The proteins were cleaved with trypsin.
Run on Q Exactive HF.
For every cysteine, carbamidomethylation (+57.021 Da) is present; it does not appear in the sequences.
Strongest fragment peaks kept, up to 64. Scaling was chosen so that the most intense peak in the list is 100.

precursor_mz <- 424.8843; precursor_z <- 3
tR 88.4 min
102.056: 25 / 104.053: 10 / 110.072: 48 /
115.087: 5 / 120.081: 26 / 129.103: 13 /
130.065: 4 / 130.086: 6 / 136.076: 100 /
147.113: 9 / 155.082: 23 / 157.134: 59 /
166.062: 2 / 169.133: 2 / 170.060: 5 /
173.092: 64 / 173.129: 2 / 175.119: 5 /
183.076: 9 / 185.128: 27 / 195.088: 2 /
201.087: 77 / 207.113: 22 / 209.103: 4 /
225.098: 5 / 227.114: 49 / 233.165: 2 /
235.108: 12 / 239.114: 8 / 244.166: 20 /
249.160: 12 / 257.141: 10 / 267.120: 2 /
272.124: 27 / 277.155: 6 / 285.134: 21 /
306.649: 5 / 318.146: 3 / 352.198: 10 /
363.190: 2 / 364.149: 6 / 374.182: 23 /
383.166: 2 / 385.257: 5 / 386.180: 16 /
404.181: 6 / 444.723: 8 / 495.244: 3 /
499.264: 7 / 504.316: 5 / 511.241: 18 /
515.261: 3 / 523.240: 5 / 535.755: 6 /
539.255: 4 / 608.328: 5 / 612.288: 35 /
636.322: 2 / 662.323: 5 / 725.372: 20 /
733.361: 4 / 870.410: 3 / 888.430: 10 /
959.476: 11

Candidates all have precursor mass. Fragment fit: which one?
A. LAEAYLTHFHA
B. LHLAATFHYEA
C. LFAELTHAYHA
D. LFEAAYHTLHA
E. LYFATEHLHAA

Answer: A
Series b and y, matched ions: 11 for A, 0 for B, 1 for C, 1 for D and 1 for E.

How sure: firm
Peak annotations: 102.056 [Imm-E] | 110.072 [Imm-H] | 120.081 [Imm-F] | 136.076 [Imm-Y] | 157.134 [a2] | 173.092 [internal AE-28] | 183.076 [internal AE-18] | 185.128 [b2] | 201.087 [internal AE] | 207.113 [internal AY-28] | 209.103 [y2-18] | 227.114 [y2] | 235.108 [internal AY] | 239.114 [internal TH] | 249.160 [internal YL-28] | 257.141 [internal HF-28] | 272.124 [internal AEA] | 277.155 [internal YL] | 285.134 [internal HF] | 306.649 [y5^2] | 352.198 [internal LTH] | 363.190 [y6^2] | 364.149 [internal EAY] | 374.182 [y3] | 386.180 [internal THF] | 444.723 [y7^2] | 499.264 [internal LTHF] | 511.241 [y4] | 515.261 [internal YLTH] | 523.240 [internal THFH] | 535.755 [y9-18^2] | 612.288 [y5] | 725.372 [y6] | 888.430 [y7] | 959.476 [y8]